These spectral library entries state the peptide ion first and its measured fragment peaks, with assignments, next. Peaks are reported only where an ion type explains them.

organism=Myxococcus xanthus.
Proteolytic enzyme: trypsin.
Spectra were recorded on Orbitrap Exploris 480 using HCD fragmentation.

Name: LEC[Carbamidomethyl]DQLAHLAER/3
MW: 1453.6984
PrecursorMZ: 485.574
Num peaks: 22
276.065 17 internal C[Carbamidomethyl]D
304.160 11 y2
313.175 25 y5(2+)
348.693 11 y6(2+)
375.199 44 y3
404.123 45 internal C[Carbamidomethyl]DQ
404.864 7 y10(3+)
460.259 14 y8-H2O(2+)
460.753 39 y8-NH3(2+)
469.265 13 y8(2+)
488.283 47 y4
526.778 32 y9(2+)
597.786 10 y10-H2O(2+)
598.275 19 y10-NH3(2+)
606.794 100 y10(2+)
625.342 76 y5
662.308 38 y11-H2O(2+)
671.314 43 y11(2+)
696.379 99 y6
809.464 43 y7
937.524 17 y8
1052.551 18 y9
How sure: 99%

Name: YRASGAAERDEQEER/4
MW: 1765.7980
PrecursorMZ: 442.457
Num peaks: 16
303.147 9 b2-NH3
304.163 34 y2
433.211 23 y3
507.270 11 a5
535.262 51 b5
536.740 10 y8-H2O(2+)
537.231 24 y8-NH3(2+)
545.743 55 y8(2+)
572.265 11 y9-H2O(2+)
572.748 25 y9-NH3(2+)
578.309 13 a6
581.261 100 y9(2+)
603.783 14 b11(2+)
606.300 25 b6
616.783 14 y10(2+)
645.289 16 y11(2+)
How sure: 99%